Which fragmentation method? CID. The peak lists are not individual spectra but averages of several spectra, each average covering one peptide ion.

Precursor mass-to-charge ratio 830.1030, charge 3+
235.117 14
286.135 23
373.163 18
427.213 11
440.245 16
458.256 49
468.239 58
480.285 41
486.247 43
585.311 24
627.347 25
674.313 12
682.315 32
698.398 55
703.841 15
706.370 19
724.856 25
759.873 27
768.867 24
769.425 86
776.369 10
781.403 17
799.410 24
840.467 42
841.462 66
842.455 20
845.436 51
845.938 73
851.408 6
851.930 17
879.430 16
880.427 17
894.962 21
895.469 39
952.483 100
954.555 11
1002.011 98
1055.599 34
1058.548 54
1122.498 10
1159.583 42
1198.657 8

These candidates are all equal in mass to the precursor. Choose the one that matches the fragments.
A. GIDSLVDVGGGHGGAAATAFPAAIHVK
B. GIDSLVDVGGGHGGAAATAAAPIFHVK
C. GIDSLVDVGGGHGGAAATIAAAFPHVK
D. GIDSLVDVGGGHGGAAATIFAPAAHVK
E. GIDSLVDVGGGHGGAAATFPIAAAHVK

Choose C, GIDSLVDVGGGHGGAAATIAAAFPHVK. For the b and y ions, the match counts are 12 for A, 12 for B, 17 for C, 13 for D and 12 for E.

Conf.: 99%
Peak annotations: 235.117 = internal PH; 286.135 = b3+; 373.163 = b4+; 458.256 = a5+; 468.239 = b5-H2O+; 480.285 = y4+; 486.247 = b5+; 585.311 = b6+; 627.347 = y5+; 682.315 = b16++; 698.398 = y6+; 769.425 = y7+; 781.403 = b8-H2O+; 799.410 = b8+; 840.467 = y8+; 845.436 = y19++; 845.938 = y19++ M+1; 851.408 = b20-H2O++; 894.962 = y20++; 895.469 = y20++ M+1; 952.483 = y21++; 1002.011 = y22++; 1058.548 = y23++; 1159.583 = y25++